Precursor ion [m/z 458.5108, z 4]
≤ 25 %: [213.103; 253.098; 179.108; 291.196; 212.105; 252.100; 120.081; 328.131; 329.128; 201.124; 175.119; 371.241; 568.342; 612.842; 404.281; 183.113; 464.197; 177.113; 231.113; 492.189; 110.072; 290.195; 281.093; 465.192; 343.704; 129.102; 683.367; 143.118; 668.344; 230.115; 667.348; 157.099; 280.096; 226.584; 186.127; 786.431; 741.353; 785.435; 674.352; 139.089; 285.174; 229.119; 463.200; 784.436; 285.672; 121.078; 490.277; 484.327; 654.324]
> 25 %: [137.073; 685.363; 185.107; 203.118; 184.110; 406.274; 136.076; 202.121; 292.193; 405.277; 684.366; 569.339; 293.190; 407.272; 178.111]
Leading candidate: ALHSVVSGLRDPDLPVR - probable, 90%
Molecular formula: C80H135N25O24
Precursor error: +1.6 ppm
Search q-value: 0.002
Residues whose order the peaks leave open: A1-V6, S7-D13, P15-V16
Fragment assignments: immonium H (110.072) | y1+ (175.119) | y3++ (186.127) | y3+ (371.241) | y4+ (484.327) | b5-H2O+ (490.277) | y11++ (612.842) | b13++ (674.352)

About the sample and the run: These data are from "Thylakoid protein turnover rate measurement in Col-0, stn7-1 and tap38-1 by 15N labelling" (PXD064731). Source species: Arabidopsis thaliana. Sample conditions: strain: Col-0; genotype: wild type; treatment: 15N metabolic labelling. Digestion of the proteins employed trypsin. The instrument was Orbitrap Exploris 240, and the fragmentation method was HCD.